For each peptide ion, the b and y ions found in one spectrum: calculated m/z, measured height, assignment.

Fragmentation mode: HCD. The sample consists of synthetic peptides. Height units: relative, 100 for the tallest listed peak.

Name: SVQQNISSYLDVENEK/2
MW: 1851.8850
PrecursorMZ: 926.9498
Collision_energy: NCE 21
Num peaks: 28
147.113 5 y1
187.108 5 b2
276.155 4 y2
315.166 16 b3
390.198 17 y3
443.225 11 b4
519.241 34 y4
557.268 20 b5
618.309 14 y5
670.352 58 b6
733.336 31 y6
757.384 11 b7
769.870 9 y13^2+
833.900 67 y14^2+
844.416 5 b8
846.420 26 y7
883.434 1 y15^2+
1007.479 8 b9
1009.484 22 y8
1096.516 26 y9
1120.563 10 b10
1183.548 100 y10
1235.590 5 b11
1296.632 19 y11
1334.659 10 b12
1410.675 17 y12
1463.701 3 b13
1538.733 10 y13

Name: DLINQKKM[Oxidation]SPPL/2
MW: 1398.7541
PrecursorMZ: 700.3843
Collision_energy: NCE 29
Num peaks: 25
132.102 1 y1
229.118 38 b2
229.155 38 y2
326.207 100 y3
342.202 14 b3
408.736 1 y7^2+
413.239 9 y4
456.245 5 b4
472.765 2 y8^2+
529.787 23 y9^2+
537.784 2 b9^2+
584.304 6 b5
586.329 31 y10^2+
634.837 5 b11^2+
642.871 15 y11^2+
688.370 10 y6
712.399 1 b6
816.465 9 y7
840.494 3 b7
944.523 4 y8
987.529 4 b8
1058.566 11 y9
1074.561 16 b9
1171.614 3 b10
1171.650 3 y10

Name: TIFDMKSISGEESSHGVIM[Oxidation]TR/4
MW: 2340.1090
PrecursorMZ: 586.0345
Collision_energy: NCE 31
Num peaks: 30
175.119 12 y1
215.139 45 b2
276.167 3 y2
415.221 16 y7^2+
423.202 3 y3
458.737 4 y8^2+
477.234 2 b4
502.253 9 y9^2+
512.263 1 b9^2+
536.286 10 y4
566.774 12 y10^2+
578.621 13 y16^3+
622.301 23 y17^3+
631.296 3 y11^2+
635.354 7 y5
659.806 20 y12^2+
660.644 15 y18^3+
692.376 31 y6
703.322 50 y13^2+
709.666 100 y19^3+
747.361 6 y20^3+
759.865 19 y14^2+
803.380 63 y15^2+
823.402 4 b7
829.435 27 y7
867.428 17 y16^2+
916.467 5 y8
932.948 6 y17^2+
1003.499 4 y9
1405.638 2 y13

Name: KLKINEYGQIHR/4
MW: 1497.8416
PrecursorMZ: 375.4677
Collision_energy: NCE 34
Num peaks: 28
156.593 16 y2^2+
175.119 71 y1
213.135 5 y3^2+
242.186 17 b2
258.473 1 y6^3+
305.675 19 y5^2+
312.178 100 y2
363.729 1 b6^2+
370.281 3 b3
387.206 13 y6^2+
419.895 5 y10^3+
425.262 52 y3
451.728 1 y7^2+
457.589 2 y11^3+
473.771 8 b8^2+
483.365 2 b4
508.749 7 y8^2+
553.320 12 y4
565.291 5 y9^2+
597.408 1 b5
610.342 47 y5
629.339 4 y10^2+
726.451 1 b6
773.405 16 y6
902.448 5 y7
946.536 1 b8
1016.491 5 y8
1129.575 1 y9